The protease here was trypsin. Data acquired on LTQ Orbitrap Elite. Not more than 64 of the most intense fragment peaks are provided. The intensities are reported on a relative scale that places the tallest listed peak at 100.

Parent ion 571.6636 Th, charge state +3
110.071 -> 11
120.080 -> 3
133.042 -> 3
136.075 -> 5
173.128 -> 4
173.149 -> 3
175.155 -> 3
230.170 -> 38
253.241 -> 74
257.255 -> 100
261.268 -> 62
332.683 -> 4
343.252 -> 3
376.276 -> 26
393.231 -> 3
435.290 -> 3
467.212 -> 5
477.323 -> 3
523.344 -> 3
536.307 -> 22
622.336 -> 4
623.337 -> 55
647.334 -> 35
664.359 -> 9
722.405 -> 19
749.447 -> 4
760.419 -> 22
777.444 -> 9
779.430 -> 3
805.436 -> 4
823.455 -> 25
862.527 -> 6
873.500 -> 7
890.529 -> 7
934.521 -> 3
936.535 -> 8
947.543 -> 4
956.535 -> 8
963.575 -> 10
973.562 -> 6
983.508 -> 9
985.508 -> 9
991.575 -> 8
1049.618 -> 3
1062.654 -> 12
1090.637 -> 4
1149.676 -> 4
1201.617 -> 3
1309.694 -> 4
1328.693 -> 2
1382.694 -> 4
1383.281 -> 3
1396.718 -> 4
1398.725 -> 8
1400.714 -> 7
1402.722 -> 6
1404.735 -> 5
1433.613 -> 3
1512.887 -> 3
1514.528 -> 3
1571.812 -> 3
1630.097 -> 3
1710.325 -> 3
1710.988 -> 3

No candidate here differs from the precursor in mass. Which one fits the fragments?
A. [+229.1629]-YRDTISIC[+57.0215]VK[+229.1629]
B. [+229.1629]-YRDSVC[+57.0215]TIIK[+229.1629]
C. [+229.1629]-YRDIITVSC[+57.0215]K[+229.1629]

Answer: C

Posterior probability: 99%
Explained peaks: y1 at 376.276 | y2 at 536.307 | y3 at 623.337 | y4 at 722.405 | y5 at 823.455 | y6 at 936.535 | y7 at 1049.618 | b1 at 393.231 | b3 at 664.359 | b3 2+ at 332.683 | b4 at 777.444 | b5 at 890.529 | b6 at 991.575 | b7 at 1090.637 | y5-H2O at 805.436 | b3-NH3 at 647.334 | b4-NH3 at 760.419 | b5-NH3 at 873.500 | b6-H2O at 973.562 | a4 at 749.447 | a5 at 862.527 | a6 at 963.575 | a7 at 1062.654 | immonium C(cam) at 133.042 | immonium Y at 136.075 | tag ion at 230.170